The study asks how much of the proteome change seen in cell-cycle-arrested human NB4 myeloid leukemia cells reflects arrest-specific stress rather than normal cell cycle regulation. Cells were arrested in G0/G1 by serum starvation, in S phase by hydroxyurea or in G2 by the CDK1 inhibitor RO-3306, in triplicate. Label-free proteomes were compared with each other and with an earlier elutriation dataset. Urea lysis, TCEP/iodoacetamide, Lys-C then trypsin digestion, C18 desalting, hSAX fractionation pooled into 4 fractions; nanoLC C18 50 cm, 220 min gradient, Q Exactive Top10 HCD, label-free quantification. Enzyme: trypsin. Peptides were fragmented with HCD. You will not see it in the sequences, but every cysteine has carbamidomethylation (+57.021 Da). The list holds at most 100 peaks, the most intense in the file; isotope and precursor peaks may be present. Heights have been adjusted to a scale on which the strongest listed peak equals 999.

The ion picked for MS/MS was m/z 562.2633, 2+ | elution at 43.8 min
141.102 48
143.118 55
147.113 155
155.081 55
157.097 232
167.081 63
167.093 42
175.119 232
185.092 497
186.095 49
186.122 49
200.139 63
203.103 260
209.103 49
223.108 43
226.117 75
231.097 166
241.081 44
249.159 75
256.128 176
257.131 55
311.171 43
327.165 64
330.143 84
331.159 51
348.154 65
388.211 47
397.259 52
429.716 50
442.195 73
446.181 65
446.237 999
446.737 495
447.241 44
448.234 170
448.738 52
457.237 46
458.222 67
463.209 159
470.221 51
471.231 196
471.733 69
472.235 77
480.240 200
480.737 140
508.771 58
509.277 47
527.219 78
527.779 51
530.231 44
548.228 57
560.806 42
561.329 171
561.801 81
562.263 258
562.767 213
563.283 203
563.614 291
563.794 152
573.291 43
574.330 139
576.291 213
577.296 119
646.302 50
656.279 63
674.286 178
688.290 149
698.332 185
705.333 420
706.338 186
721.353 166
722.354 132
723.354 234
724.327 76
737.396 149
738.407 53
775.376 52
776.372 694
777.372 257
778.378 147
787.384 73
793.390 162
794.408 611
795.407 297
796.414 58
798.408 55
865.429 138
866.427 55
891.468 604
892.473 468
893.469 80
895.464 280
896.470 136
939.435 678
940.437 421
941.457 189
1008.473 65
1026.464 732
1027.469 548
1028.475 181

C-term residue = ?
Residue: arginine (R).

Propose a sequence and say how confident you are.
1. PSYAEICQR (confidence 0.99)

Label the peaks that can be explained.
157.097 [a2]; 167.081 [b2-H2O]; 175.119 [y1]; 185.092 [b2]; 186.095 [b2 isotope]; 330.143 [b3-H2O]; 348.154 [b3]; 446.181 [y3-NH3]; 463.209 [y3]; 470.221 [y7^2+]; 548.228 [b5]; 562.263 [p^2+]; 562.767 [p^2+ isotope]; 576.291 [y4]; 577.296 [y4 isotope]; 705.333 [y5]; 706.338 [y5 isotope]; 776.372 [y6]; 777.372 [y6 isotope]; 778.378 [y6 2nd isotope]; 939.435 [y7]; 940.437 [y7 isotope]; 1026.464 [y8]; 1027.469 [y8 isotope]; 1028.475 [y8 2nd isotope]

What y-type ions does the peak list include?
y1, y3, y4, y5, y6, y7 and y8.

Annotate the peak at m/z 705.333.
You are looking at y5 at m/z 705.333, which corresponds to the last 5 residues (EICQR), charge 1+.

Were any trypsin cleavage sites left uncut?
Missed sites: 0.

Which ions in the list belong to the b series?
b2, b3 and b5.